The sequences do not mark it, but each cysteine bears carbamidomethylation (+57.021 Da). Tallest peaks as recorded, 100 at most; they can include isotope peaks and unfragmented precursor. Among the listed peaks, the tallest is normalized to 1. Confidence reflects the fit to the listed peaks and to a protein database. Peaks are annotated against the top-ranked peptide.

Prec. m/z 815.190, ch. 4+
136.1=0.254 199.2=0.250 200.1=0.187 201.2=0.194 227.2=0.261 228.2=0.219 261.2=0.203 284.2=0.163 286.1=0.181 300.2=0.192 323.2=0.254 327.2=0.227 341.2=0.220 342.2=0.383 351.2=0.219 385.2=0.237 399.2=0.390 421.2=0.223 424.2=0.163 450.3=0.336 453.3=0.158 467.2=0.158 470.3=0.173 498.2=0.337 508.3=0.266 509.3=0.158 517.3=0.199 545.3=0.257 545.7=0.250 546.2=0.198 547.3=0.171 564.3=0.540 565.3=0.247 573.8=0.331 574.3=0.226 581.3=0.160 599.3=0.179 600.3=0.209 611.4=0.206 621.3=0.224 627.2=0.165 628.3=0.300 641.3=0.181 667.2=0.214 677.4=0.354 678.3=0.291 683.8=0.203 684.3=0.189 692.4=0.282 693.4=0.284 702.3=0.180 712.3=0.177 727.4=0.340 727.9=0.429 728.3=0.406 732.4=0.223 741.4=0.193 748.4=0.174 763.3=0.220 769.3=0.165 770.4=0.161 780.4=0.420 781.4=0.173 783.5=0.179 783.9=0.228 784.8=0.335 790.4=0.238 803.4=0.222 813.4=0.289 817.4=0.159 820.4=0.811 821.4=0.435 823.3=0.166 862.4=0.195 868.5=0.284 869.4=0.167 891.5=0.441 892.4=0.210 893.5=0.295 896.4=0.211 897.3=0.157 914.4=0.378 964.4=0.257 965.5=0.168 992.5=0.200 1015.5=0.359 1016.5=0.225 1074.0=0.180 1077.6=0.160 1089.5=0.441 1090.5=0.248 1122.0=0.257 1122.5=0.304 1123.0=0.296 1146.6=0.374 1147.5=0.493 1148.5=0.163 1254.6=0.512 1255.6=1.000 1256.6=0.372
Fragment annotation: y2 at 284.2; y3 at 421.2; y4 at 508.3; y5 at 621.3; y6 at 692.4; y7 at 763.3; y8 at 820.4; y9 at 891.5; y10 at 992.5; y11 at 1089.5; y11^2 at 545.3; y12 at 1146.6; y12^2 at 573.8; y15^2 at 727.4; y16^2 at 783.9; y22^2 at 1074.0; y23^2 at 1122.5; b3 at 286.1; b4 at 399.2; b5 at 498.2; b6 at 611.4; b9 at 868.5; b10 at 1015.5; b16^2 at 790.4; y8-NH3 at 803.4; a5 at 470.3; a7 at 712.3; a8 at 783.5; imm(Y) at 136.1; y8 M+1 at 821.4; b9 M+1 at 869.4; y9 M+1 at 892.4; b10 M+1 at 1016.5; y11 M+1 at 1090.5
Rank 1: VGELVIEAGFPPGVVNILSGYGPTAGAAISHHK - 99%
PTMs: none
Taxon: Trichodesmium erythraeum
Neutral mass: 3256.731 Da
Order taken from the database: V1-E3, E7-G9, P12-N16, S19-Y21, H32-K33

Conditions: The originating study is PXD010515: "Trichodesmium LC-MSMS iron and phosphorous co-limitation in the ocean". The sample was obtained from Trichodesmium erythraeum IMS101. Trichodesmium erythraeum IMS101 was grown under replete, iron-limited, phosphorus-limited and Fe/P co-limited conditions. Cell lines had been selected under 380 or 750 ppm CO2 for about 7 years. The study compares label-free proteomes across nutrient and CO2 treatments with three biological replicates each. The sample: strain: IMS101. Protease used: trypsin. Spectrometer: Orbitrap Fusion. Fragments were measured at unit resolution, so match them within 0.5 m/z.